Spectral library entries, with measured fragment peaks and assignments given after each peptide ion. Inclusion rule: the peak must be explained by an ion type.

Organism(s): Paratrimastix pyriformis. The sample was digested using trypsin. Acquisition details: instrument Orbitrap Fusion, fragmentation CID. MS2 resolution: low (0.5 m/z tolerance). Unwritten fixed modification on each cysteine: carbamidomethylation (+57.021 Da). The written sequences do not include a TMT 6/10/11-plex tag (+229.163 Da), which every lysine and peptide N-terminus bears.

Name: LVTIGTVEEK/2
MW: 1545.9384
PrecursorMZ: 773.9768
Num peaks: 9
376.33 38 y1
442.36 25 b2
505.14 19 y2
543.26 17 b3
656.45 26 b4
713.44 26 b5
764.91 100 prec-H2O++
891.55 28 y6
1105.57 26 y8
Probability: 99%

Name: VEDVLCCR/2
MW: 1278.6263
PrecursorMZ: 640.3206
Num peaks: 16
301.30 8 a1
318.15 6 y2-NH3
329.29 11 b1
458.24 12 b2
476.44 5 y7++
478.10 11 y3-NH3
573.26 96 b3
608.25 13 y4
631.44 45 prec-H2O++
672.27 15 b4
707.37 100 y5
785.39 29 b5
822.34 12 y6
945.55 13 b6
951.59 24 y7
1105.57 6 b7
Probability: 99%

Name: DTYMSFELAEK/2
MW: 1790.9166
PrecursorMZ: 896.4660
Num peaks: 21
345.30 26 b1
376.28 46 y1
446.38 23 b2
505.24 42 y2
576.23 27 y3
609.15 22 b3
689.39 70 y4
740.27 66 b4
818.46 40 y5
827.27 25 b5
887.54 100 prec-H2O++
965.53 30 y6
974.27 18 b6
1052.64 50 y7
1103.66 83 b7
1183.72 33 y8
1216.64 61 b8
1287.71 28 b9
1346.88 24 y9
1416.73 32 b10
1447.73 35 y10
Probability: 99%

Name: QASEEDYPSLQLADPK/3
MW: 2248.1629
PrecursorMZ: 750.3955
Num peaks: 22
376.29 8 y1
473.35 100 y2
474.26 29 y2 isotope
588.22 47 y3
589.04 10 y3 isotope
599.56 20 y9++
610.22 12 b9-H2O++ or b9-NH3++
659.34 52 y4
660.42 13 y4 isotope
666.40 28 b10-H2O++
675.70 11 b10++
738.45 8 y11++
739.29 17 b11++
772.36 16 y5
773.34 7 y5 isotope
774.31 10 b5
786.84 6 b12-H2O++
795.98 84 b12++
831.27 29 b13++
889.13 42 b14++
900.46 7 y6
1052.38 47 b7
Probability: 99%

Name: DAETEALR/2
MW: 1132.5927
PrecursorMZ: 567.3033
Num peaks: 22
175.24 21 y1
342.23 7 y3-NH3
345.29 31 b1
359.30 66 y3
360.22 4 y3 isotope
388.24 5 a2
416.26 8 b2
488.43 4 y4
517.17 7 a3
545.33 100 b3
546.31 33 b3 isotope
558.24 74 prec-H2O++
589.31 41 y5
646.18 14 b4
718.22 9 y6
757.28 10 b5-H2O
775.34 83 b5
776.46 6 b5 isotope
789.43 45 y7
818.43 5 a6
846.35 95 b6
959.57 41 b7
Probability: 99%